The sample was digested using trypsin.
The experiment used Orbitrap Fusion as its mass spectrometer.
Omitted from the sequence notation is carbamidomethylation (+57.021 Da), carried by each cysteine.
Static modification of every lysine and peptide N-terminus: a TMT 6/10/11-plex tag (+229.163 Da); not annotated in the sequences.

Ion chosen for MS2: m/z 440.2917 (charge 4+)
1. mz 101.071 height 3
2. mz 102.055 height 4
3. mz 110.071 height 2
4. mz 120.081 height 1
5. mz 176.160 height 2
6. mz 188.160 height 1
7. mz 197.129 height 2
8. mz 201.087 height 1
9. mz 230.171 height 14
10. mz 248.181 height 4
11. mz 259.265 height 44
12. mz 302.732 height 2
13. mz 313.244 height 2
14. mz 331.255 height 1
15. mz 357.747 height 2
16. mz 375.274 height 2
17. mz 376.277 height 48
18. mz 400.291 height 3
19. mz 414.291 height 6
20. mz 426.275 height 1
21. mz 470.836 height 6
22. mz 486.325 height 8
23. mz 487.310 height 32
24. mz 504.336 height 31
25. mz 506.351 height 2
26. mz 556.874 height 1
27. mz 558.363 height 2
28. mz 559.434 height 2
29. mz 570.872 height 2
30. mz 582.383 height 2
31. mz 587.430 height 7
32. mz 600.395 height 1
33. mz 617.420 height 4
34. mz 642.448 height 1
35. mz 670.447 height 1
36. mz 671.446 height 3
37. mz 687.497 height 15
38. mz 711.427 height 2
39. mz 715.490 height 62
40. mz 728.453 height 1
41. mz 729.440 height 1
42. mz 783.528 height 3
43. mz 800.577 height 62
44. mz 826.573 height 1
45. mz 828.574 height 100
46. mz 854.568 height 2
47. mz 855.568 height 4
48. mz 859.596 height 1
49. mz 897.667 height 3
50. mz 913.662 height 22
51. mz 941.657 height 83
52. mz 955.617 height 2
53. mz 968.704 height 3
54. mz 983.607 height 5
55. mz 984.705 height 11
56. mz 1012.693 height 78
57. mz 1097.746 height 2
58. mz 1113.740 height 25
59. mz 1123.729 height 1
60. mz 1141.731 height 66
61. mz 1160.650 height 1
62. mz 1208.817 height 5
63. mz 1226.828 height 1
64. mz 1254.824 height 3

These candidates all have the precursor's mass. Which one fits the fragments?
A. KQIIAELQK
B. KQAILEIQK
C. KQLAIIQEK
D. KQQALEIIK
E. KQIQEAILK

Answer: A (KQIIAELQK). Matches (b and y ions) = 10 for A, 8 for B, 5 for C, 3 for D and 4 for E.

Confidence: 0.99
Peak identities:
376.277 y_1+
504.336 y_2+
617.420 y_3+
587.430 b_1+
715.490 b_2+
828.574 b_3+
941.657 b_4+
1012.693 b_5+
1141.731 b_6+
1254.824 b_7+
486.325 y_2-H2O+
487.310 y_2-NH3+
600.395 y_3-NH3+
728.453 y_4-H2O+
729.440 y_4-NH3+
1123.729 b_6-H2O+
559.434 a_1+
687.497 a_2+
800.577 a_3+
913.662 a_4+
984.705 a_5+
1113.740 a_6+
1226.828 a_7+
201.087 internal AE
426.275 internal QIIA
101.071 immonium Q
102.055 immonium E
230.171 cleaved tag